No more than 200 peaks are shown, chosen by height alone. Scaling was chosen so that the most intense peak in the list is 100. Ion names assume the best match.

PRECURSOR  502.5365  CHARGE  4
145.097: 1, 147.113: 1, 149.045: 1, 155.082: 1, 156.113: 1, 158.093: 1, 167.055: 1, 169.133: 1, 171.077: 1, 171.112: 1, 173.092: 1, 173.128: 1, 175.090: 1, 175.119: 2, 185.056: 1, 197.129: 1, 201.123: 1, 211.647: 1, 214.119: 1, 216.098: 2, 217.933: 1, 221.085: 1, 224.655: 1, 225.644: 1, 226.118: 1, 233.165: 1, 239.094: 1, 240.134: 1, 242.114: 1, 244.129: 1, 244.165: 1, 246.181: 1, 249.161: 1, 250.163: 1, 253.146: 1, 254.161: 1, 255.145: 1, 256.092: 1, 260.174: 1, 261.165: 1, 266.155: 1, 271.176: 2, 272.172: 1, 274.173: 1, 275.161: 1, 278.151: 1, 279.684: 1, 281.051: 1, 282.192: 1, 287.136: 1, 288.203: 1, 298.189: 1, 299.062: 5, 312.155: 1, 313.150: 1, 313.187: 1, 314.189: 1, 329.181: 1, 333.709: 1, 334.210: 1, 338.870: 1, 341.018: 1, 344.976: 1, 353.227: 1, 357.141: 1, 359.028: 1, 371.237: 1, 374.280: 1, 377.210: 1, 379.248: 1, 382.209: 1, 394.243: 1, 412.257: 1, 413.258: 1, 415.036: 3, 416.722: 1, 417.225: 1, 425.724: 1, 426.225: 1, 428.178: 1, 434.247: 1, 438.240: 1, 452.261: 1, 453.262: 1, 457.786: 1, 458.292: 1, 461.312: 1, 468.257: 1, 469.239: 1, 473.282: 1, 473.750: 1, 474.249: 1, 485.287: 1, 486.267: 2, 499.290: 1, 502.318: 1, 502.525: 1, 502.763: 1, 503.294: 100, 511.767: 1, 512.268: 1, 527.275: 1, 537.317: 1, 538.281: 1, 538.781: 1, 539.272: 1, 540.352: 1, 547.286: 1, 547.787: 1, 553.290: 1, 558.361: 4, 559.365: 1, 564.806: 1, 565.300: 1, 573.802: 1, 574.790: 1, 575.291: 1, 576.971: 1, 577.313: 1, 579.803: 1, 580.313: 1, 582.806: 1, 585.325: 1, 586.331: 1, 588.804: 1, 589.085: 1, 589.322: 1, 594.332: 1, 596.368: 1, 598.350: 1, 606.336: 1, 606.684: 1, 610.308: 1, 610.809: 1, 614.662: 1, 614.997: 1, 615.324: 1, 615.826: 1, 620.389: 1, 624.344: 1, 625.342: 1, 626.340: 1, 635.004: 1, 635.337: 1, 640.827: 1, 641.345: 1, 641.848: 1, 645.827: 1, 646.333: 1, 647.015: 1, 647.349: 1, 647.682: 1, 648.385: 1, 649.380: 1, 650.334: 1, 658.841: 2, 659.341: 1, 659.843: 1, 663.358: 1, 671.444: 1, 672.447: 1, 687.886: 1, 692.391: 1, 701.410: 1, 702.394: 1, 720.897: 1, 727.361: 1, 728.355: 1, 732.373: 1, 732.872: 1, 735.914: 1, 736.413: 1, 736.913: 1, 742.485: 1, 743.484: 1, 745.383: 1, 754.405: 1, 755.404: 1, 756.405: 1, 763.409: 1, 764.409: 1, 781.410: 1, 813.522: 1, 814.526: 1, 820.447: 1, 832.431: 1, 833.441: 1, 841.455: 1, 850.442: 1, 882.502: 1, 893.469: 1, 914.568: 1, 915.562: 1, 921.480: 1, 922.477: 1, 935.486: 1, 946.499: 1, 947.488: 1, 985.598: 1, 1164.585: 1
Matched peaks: y1 +K (147.113); y2 +V (246.181); y3 +K (374.280); y4 +S (461.312); y5 +P (558.361); y5²⁺ (279.684); y6 +L (671.444); y7 +A (742.485); y8 +A (813.522); y9 +T (914.568); y9²⁺ (457.786); y10 +A (985.598); y12²⁺ +N[Deamidated]S (594.332); y14²⁺ +PV (692.391); b2 +AT (173.092); b6 (624.344); b9 +PVN[Deamidated] (935.486); b9²⁺ (468.257); b10²⁺ +S (511.767); b11²⁺ +A (547.286); y5-H2O (540.352); y12-H2O²⁺ (585.325); b2-H2O (155.082); b5-H2O²⁺ (253.146); b6-H2O (606.336); b11-H2O²⁺ (538.281); b12-H2O²⁺ (588.804); a2 (145.097); ATA-H2O internal (226.118); ATA internal (244.129); PVN[Deamidated] internal (312.155); PSK internal (313.187); PSKV internal (412.257); TPRP internal (452.261); PRPTPV internal (648.385); PSK internal iso1 (314.189); PSKV internal iso1 (413.258); TPRP internal iso1 (453.262); y9²⁺ iso1 (458.292); b10²⁺ iso1 (512.268); b11-H2O²⁺ iso1 (538.781); b11²⁺ iso1 (547.787); y5 iso1 (559.365); b6 iso1 (625.342); y6 iso1 (672.447); y7 iso1 (743.484); y8 iso1 (814.526)
Top hit: ATPRPTPVN[Deamidated]SATAALPSKVK (95%)
Mods: deamidation on N9
Elemental formula: C88H151N25O28
Theoretical neutral mass: 2006.1160 Da
Precursor error: +0.4 ppm
Matched intensity: 13%
Protein match: Treacle protein (Tcof1, O08784)
Position in protein: 103-122
Protein's organism: Mus musculus
Precursor neutral mass: 2006.117 Da
Stretches of unproven order: A1-T2, P3-T6, P7-V8

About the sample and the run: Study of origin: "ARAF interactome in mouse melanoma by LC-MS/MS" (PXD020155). The sample derives from Mus musculus. Experimental condition: strain: NRAS-mutated mouse melanoma cells; material: cultured melanoma cells; medium: HAM F-12 with 10% fetal bovine serum; extract: anti-ARAF immunoprecipitation, on-bead tryptic digest. Protein cleavage by trypsin. These are HCD spectra acquired on Q Exactive HF-X.